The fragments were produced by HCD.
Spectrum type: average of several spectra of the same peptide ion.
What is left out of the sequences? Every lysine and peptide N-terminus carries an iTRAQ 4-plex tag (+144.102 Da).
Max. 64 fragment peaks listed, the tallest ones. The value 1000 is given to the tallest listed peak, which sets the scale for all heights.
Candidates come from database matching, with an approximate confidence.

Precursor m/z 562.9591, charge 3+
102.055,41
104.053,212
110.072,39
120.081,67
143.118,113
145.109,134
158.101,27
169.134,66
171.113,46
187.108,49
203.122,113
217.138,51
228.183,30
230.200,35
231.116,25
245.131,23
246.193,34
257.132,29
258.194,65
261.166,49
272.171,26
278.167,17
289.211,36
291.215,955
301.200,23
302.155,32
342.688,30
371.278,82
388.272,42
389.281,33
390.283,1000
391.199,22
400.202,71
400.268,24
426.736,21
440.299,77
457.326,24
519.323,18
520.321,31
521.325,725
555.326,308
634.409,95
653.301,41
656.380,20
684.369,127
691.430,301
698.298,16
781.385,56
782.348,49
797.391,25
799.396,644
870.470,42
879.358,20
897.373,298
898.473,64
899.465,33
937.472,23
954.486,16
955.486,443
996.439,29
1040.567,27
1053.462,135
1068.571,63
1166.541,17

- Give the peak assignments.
  E immonium at 102.055, M immonium at 104.053, GL-28 internal at 143.118, cleaved tag at 145.109, GL internal at 171.113, MV-28 internal at 203.122, LM-28 internal at 217.138, a_1 at 230.200, MV internal at 231.116, LM internal at 245.131, b_1 at 258.194, y_3^2 at 261.166, y_1 at 291.215, GLM internal at 302.155, b_2 at 371.278, y_2 at 390.283, b_3-98 at 440.299, y_3 at 521.325, b_4-98 at 555.326, y_4 at 634.409, b_4 at 653.301, b_5-98 at 684.369, y_5 at 691.430, b_5 at 782.348, b_6-98 at 799.396, b_6-18 at 879.358, b_6 at 897.373, b_7-98 at 898.473, b_7-98 13C at 899.465, b_8-98 at 955.486, b_7 at 996.439, b_8 at 1053.462, b_9-98 at 1068.571, b_9 at 1166.541

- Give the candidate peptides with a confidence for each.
  LLS(ph)DEDVGLMVK, 99%

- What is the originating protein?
  Neutrophil cytosol factor 4 (Ncf4, P97369), residues 297 to 308.

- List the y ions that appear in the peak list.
  y1, y2, y3, y4 and y5.

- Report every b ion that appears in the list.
  b1, b2, b4, b5, b6, b7, b8 and b9.